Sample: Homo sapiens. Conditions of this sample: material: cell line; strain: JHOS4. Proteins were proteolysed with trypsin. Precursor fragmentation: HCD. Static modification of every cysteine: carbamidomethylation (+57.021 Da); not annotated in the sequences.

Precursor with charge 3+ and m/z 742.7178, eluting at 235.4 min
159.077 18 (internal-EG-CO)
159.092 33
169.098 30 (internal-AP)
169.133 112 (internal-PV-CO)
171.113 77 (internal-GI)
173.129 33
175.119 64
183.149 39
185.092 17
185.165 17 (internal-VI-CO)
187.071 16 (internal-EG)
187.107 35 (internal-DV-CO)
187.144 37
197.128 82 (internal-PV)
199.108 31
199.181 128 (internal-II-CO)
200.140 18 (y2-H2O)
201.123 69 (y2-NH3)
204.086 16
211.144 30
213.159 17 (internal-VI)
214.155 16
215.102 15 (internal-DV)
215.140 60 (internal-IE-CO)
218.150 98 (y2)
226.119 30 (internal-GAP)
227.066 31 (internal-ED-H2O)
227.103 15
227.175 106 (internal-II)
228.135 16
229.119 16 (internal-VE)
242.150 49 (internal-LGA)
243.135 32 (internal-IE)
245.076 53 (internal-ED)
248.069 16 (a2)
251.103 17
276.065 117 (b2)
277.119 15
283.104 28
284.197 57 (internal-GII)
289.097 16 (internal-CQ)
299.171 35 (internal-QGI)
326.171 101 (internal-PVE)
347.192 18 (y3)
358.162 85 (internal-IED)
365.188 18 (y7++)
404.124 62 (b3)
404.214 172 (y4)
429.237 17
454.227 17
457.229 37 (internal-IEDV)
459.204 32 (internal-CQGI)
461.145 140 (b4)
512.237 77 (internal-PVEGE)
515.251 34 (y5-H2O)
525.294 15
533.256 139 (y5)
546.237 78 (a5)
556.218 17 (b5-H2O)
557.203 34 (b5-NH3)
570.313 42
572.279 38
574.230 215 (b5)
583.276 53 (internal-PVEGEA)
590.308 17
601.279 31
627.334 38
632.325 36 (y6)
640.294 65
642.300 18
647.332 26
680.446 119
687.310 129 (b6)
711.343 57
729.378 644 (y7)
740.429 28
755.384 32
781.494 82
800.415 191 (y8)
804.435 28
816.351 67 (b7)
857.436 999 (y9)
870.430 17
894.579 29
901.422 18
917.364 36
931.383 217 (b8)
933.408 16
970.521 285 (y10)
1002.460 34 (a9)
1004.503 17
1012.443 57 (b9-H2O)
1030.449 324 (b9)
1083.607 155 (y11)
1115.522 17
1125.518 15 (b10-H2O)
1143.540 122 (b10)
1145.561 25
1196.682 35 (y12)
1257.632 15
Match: DCQGIIEDVILLGAPVEGEAK [99%]
Calculated mass: 2225.1249 Da; Share of listed intensity explained: 82%; Bond coverage: 18 of 20; Source protein: Transmembrane and coiled-coil domain-containing protein 4 (TMCO4, Q5TGY1); Position in protein: 422-442; Observed mass: 2225.132 Da; Residues the ladder does not order: D1-C2, A20-K21